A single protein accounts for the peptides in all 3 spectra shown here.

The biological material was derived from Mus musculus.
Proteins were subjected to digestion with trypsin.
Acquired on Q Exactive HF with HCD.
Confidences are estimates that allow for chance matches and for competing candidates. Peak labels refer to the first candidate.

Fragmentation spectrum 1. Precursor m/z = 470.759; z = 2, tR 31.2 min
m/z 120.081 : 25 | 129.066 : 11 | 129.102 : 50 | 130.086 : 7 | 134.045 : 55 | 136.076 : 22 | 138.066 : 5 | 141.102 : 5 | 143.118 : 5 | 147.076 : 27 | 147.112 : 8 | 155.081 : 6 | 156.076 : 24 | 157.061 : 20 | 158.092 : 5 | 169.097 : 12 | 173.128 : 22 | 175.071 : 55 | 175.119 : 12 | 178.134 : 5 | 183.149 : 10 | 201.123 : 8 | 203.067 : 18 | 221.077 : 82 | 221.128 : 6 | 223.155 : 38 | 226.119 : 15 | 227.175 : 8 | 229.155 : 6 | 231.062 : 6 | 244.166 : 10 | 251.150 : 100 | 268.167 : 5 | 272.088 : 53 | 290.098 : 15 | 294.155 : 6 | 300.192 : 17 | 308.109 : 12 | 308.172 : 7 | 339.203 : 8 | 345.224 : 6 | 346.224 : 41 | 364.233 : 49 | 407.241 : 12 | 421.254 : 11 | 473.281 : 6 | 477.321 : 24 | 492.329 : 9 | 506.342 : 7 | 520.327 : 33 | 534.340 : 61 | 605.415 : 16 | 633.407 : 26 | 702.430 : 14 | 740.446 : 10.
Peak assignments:
y1 +D	134.045
y2 +S	221.077
y3 +S	308.109
b2 +HL	251.150
b3 +I	364.233
b4 +I	477.321
b5 +G	534.340
b6 +V	633.407
y2-18	203.067
y3-18	290.098
b3-18	346.224
b7-18	702.430
a2	223.155
a5	506.342
a6	605.415
internal SS-28	147.076
internal SS-18	157.061
internal SS	175.071
internal LI	227.175
Putative peptide: HLIIGVSSD
How sure: high, 99%
Not ruled out: none

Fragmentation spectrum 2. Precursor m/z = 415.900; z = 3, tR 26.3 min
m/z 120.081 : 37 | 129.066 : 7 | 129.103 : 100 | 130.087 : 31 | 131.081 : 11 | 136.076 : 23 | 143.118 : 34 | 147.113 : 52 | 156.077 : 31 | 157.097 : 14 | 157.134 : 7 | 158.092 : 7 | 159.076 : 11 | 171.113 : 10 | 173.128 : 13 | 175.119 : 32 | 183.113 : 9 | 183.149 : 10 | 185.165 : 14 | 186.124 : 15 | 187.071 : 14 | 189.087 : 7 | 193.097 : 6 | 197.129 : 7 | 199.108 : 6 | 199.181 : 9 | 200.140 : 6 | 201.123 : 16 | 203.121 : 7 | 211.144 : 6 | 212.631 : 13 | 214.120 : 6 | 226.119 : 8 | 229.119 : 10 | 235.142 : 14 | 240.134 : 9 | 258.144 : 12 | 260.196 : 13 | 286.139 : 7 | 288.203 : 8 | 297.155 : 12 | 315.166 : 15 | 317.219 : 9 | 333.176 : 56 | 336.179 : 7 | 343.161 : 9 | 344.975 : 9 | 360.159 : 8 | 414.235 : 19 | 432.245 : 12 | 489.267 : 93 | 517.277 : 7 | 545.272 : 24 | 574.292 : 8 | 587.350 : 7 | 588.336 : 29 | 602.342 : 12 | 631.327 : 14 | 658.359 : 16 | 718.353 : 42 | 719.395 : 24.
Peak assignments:
y1 +K	147.113
y3 +GE	333.176
y4 +V	432.245
y5 +G	489.267
y6 +V	588.336
b2 +GK	186.124
b3 +E	315.166
b4 +V	414.235
b5 +M	545.272
b6 +I	658.359
y1-18	129.103
y1-17	130.087
y2-18	258.144
b3-18	297.155
b4-17(2+)	199.108
a5	517.277
internal GVG	214.120
internal VGE	286.139
internal GVGE	343.161
internal EVM	360.159
Putative peptide: GKEVMIVGVGEK
How sure: high, 99%
Not ruled out: none

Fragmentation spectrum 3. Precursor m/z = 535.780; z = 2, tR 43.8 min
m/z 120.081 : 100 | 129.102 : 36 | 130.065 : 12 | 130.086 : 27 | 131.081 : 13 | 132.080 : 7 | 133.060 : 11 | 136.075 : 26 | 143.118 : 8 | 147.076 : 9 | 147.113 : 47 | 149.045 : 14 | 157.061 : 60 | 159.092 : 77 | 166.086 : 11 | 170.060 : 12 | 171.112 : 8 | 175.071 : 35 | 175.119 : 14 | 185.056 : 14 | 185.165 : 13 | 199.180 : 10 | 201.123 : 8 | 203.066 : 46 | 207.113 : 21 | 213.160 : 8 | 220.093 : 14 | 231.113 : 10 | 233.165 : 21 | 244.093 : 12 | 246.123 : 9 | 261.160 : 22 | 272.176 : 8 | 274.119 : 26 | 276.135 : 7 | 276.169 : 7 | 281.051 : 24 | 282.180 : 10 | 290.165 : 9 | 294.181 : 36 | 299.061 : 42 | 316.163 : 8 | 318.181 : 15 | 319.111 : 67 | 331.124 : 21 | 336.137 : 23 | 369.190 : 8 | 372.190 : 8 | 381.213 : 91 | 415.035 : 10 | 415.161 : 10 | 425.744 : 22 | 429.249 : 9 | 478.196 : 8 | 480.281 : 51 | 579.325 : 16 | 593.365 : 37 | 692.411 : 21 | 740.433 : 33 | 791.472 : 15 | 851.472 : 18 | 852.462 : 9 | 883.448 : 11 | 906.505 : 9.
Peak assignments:
y1 +K	147.113
y2 +F	294.181
y3 +S	381.213
y4 +V	480.281
y5 +L	593.365
y6 +F	740.433
b2 +SD	203.066
b3 +Q	331.124
b4 +F	478.196
y1-18	129.102
y1-17	130.086
y2-18	276.169
y7-17	851.472
y7-18(2+)	425.744
b2-18	185.056
a2	175.071
internal LV-28	185.165
internal LV	213.160
internal FL-28	233.165
internal DQ	244.093
internal FL	261.160
internal QF	276.135
immonium F	120.081
Putative peptide: SDQFLVSFK
How sure: high, 99%
Not ruled out: none

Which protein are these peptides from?
ATP synthase F(1) complex subunit gamma, mitochondrial (Atp5f1c, Q91VR2).

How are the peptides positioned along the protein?
HLIIGVSSD (91-99), GKEVMIVGVGEK (125-136), SDQFLVSFK (146-154).

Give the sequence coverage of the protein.
The peptides include 30 of the 298 residues of the protein (10%).